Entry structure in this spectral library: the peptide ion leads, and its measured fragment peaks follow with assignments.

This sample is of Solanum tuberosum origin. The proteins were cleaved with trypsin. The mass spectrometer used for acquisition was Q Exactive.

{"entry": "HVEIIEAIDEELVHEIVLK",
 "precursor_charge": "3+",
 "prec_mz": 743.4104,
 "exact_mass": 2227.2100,
 "peak_mz": [101.0736, 102.0563, 104.0544, 110.0725, 115.0853, 120.0819, 129.1003, 130.0838, 136.0766, 143.0905, 147.1131, 157.1015, 159.0849, 164.1170, 171.1168, 173.1102, 183.1178, 185.1347, 187.0856, 199.1491, 200.1217, 201.1105, 203.1110, 209.1404, 213.1440, 215.1362, 227.1670, 228.1457, 229.1168, 237.1352, 242.1533, 243.1296, 244.1516, 245.0925, 256.1642, 260.1957, 267.1117, 300.1248, 301.1136, 302.0958, 304.1656, 313.1852, 342.1974, 348.1667, 355.2293, 359.2470, 366.1781, 373.1874, 374.1321, 380.1934, 384.2243, 479.2621, 487.2753, 592.3473, 601.3871, 673.3871, 721.3871, 738.4497, 772.4522, 792.4254, 837.5216, 905.4827, 971.5531, 1016.5721],
 "intensity": [14.9, 36.6, 17.4, 100.0, 23.1, 34.7, 71.8, 39.9, 13.3, 39.3, 56.5, 48.5, 15.9, 11.0, 16.7, 9.1, 17.3, 24.1, 21.2, 17.7, 15.5, 18.0, 10.3, 73.8, 10.4, 20.0, 9.2, 10.4, 25.0, 64.5, 49.4, 25.1, 10.5, 20.6, 65.0, 37.4, 13.8, 9.5, 11.5, 17.8, 10.9, 26.0, 10.2, 21.8, 42.4, 12.3, 21.3, 9.5, 12.4, 10.6, 10.0, 44.9, 9.6, 25.0, 11.6, 24.6, 23.4, 23.5, 16.6, 29.4, 11.4, 11.2, 10.5, 23.9],
 "label": ["", "immonium E", "", "immonium H", "", "", "", "", "", "", "y1", "", "", "", "", "", "", "", "", "", "", "", "", "a2", "", "", "", "", "", "b2", "", "", "", "", "", "y2", "", "", "", "", "", "", "", "b3-H2O", "", "", "b3", "", "", "internal-HEI", "", "b4", "", "b5", "y5", "", "b6", "y6", "", "b7", "y7", "", "", ""]}
Match confidence: 0.99